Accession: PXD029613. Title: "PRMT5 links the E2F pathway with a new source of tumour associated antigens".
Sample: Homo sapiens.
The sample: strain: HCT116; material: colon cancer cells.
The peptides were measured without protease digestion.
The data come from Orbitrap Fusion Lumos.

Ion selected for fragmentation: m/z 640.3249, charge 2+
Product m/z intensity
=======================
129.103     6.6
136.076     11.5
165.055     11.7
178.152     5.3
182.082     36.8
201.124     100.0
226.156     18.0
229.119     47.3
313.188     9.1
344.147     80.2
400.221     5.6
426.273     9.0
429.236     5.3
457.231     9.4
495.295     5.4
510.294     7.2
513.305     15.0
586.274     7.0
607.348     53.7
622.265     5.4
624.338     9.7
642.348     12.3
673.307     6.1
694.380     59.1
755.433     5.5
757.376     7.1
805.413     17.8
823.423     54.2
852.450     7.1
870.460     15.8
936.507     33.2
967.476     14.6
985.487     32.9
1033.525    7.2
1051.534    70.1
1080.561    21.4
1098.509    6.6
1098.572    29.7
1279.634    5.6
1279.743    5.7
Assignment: DLDLESPKSLY (99%)
Mods: none | Monoisotopic mass: 1278.6343 Da | Precursor mass error: +0.7 ppm | Backbone bonds with an ion: 8 of 10 | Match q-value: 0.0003 | Source protein: Nuclear factor of activated T-cells 5 (NFAT5, O94916) | Protein positions: 12-22 | Stretches of unproven order: D1-L2, K8-S9
What each peak is: 182.082 y1; 510.294 y4; 607.348 y5; 694.380 y6; 823.423 y7; 936.507 y8; 1051.534 y9; 229.119 b2; 344.147 b3; 457.231 b4; 586.274 b5; 673.307 b6; 985.487 b9; 1098.572 b10; 805.413 y7-H2O; 1033.525 y9-H2O; 967.476 b9-H2O; 1080.561 b10-H2O; 201.124 a2; 429.236 a4; 226.156 int PK; 313.188 int SPK; 400.221 int SPKS; 426.273 int PKSL; 136.076 imm Y